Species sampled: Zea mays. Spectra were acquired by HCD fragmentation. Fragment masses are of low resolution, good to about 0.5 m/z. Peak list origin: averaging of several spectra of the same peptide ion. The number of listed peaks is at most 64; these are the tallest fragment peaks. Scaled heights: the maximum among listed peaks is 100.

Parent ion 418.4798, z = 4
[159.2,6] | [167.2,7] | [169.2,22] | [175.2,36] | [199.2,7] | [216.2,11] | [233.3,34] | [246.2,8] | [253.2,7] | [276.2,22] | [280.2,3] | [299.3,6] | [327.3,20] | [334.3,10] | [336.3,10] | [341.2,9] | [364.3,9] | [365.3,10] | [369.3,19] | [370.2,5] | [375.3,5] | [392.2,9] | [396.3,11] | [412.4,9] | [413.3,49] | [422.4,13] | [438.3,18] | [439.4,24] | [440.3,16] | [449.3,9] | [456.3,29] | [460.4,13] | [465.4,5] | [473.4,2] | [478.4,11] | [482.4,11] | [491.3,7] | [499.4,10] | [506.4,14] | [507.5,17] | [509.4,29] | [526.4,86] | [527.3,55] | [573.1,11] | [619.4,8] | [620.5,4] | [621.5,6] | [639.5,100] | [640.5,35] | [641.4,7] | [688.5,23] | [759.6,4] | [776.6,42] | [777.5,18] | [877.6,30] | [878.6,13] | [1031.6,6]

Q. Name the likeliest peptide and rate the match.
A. SPAAEALGPTHLLHTR (99%)

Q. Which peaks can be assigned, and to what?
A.
- 167.2: b2-H2O
- 175.2: y1
- 276.2: y2
- 299.3: a4
- 327.3: b4
- 396.3: y3-NH3
- 413.3: y3
- 438.3: b5-H2O
- 439.4: b10-H2O 2+ or y7 2+
- 449.3: y12 3+
- 456.3: b5
- 499.4: a6
- 507.5: y9-H2O 2+
- 509.4: b6-H2O or y4-NH3
- 526.4: y4
- 573.1: y10 2+
- 639.5: y5
- 759.6: y6-NH3
- 776.6: y6
- 777.5: y6 M+1
- 877.6: y7
- 878.6: y7 M+1
- 1031.6: y9

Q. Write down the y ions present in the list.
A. y1, y2, y3, y4, y5, y6, y7, y9, y10 and y12.